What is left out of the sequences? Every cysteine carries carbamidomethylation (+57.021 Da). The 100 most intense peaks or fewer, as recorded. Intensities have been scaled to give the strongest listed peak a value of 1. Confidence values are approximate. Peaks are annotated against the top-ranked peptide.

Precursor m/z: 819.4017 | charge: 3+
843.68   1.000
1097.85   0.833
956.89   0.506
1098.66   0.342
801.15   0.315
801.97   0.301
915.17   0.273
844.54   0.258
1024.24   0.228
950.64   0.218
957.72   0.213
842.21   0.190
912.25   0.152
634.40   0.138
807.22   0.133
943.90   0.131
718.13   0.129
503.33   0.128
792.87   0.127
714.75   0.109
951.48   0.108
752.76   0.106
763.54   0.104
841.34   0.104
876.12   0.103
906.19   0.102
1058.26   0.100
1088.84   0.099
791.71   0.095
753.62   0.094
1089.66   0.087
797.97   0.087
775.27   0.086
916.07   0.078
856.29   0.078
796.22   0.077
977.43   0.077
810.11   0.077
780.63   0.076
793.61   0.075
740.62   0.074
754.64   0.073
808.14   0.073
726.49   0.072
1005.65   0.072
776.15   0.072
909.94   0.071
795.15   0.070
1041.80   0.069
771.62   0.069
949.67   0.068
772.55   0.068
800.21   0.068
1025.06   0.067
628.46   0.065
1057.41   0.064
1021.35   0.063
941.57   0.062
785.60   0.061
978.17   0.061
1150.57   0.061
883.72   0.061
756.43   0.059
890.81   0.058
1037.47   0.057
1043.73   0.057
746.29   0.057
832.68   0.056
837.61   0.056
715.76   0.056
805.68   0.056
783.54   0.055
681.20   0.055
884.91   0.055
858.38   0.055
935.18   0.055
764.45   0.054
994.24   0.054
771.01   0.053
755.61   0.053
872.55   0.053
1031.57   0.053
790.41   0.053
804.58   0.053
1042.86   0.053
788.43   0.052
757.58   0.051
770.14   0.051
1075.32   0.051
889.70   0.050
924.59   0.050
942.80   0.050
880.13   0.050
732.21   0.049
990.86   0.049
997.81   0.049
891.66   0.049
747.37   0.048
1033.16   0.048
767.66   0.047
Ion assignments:
503.33,y5
634.40,y6 +M
763.54,y7 +E
1150.57,y11
792.87,y15++
841.34,y16++ +P
915.17,y17++ +F
950.64,y18++ +A
1024.24,y19++ +F
1097.85,y20++ +F
628.46,b5
775.27,b6 +F
872.55,b7 +P
912.25,b16++
906.19,y17-H2O++
764.45,y7 M+1
First choice: YVFFAFPHIAINSEGEMGALSR (confidence 99%)
Elemental formula: C114H166N28O31S
Precursor error: -6.6 ppm
Observed mass: 2455.183 Da

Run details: Sample organism: Chlamydomonas reinhardtii. Recorded for this sample: run type: fraction series; strain: UTEX 2337 (cell wall-less); material: whole cells; extract: nuclear extract (CelLytic PN kit); method: size exclusion fractionation (BioSep-SEC-s4000), Orbitrap Fusion; fraction: 34. Peptides were generated by digestion with trypsin. Fragment m/z values are accurate only to about 0.5.